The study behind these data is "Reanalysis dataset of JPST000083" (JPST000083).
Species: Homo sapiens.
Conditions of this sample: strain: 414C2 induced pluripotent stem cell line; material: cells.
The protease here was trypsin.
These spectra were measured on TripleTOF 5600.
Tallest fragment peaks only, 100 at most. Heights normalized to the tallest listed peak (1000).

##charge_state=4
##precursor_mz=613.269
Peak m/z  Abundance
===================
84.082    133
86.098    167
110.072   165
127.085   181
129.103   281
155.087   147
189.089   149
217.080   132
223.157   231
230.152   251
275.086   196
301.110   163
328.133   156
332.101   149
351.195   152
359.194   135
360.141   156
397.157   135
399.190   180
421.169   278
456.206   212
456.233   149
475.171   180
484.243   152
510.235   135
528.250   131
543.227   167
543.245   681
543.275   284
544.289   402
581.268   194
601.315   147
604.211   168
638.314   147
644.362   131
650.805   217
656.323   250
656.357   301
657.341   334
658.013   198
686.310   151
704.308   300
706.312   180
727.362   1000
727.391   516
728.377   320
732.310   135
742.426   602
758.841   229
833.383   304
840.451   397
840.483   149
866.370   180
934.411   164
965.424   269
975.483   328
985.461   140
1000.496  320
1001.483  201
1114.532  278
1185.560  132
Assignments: y5 543.245, y6 +L 656.323, y7 +A 727.362, y8 +L 840.451, y9 +C[Carbamidomethyl] 1000.496, y10 +N 1114.532, y11 +A 1185.560, y12²⁺ +D 650.805, y14²⁺ +SE 758.841, b2 +TK 230.152, b6 704.308, b8 +ET 934.411, y1-H2O 129.103, y6-H2O 638.314, y13-H2O²⁺ 706.312, b6-H2O 686.310, int(KTE) 359.194, int(TEE) 360.141, imm K-NH3 84.082, imm L/I 86.098, imm H 110.072
Suggested sequence: TKTEEDETSEDANC[Carbamidomethyl]LALSGHDK
Assignment confidence: secure, 99%
Molecular formula: C97H156N28O44S; Explained intensity: 40%; Bond coverage: 11 of 21; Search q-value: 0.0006; Precursor neutral mass: 2449.047 Da; Residues the ladder does not order: T1-K2, T3-D6, E7-T8, S9-E10, S18-K22